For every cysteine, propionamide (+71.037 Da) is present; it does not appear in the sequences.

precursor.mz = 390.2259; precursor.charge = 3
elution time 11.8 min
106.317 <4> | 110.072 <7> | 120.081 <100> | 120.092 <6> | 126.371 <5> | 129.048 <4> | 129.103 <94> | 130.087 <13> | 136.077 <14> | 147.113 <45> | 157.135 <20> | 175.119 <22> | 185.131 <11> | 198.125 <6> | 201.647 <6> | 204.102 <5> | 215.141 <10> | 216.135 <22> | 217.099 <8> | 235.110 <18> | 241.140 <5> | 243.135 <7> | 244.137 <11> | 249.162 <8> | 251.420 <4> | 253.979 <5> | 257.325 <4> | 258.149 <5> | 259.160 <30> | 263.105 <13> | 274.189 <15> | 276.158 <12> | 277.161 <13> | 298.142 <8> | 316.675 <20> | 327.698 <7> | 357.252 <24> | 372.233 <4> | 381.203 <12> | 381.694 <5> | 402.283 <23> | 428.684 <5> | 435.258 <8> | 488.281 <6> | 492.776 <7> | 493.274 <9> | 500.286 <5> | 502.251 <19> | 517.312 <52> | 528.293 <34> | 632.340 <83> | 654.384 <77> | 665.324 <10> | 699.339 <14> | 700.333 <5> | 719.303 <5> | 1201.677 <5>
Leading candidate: LADSKPAEPLK
Confidence: 99%
Other contenders: -
Formula: C52H89N13O17 | Monoisotopic mass: 1167.6499 Da | Explained intensity: 35% | Bonds covered: 6 of 10 | Order taken from the database: S4-K5, P6-E8, P9-L10
Peaks accounted for: 129.10 (y1-H2O); 130.09 (y1-NH3); 147.11 (y1); 157.14 (a2); 185.13 (b2); 258.15 (b5^2); 298.14 (PAE internal); 327.70 (y6^2); 357.25 (y3); 435.26 (y8^2); 492.78 (y9^2); 528.29 (y10^2); 654.38 (y6)

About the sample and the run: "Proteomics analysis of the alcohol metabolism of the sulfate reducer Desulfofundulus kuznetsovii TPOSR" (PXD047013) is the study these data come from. This one is from Desulfofundulus sp. TPOSR. Cell pellets sonicated in Tris-HCl, reduced (DTT), denatured (urea), alkylated (acrylamide), protein aggregation capture on magnetic beads, trypsin digestion, C8 cleanup; nanoLC C18 50 min gradient, Orbitrap Exploris 480 MS/MS, label-free quantification. The sample: strain: TPOSR (DSM 110707); genome: GCF_011393055.1; material: cells; treatment: lactate (20 mM) as electron donor; time: mid-exponential phase. Peptides were produced with trypsin as the protease. Acquisition details: instrument Orbitrap Exploris 480, fragmentation HCD.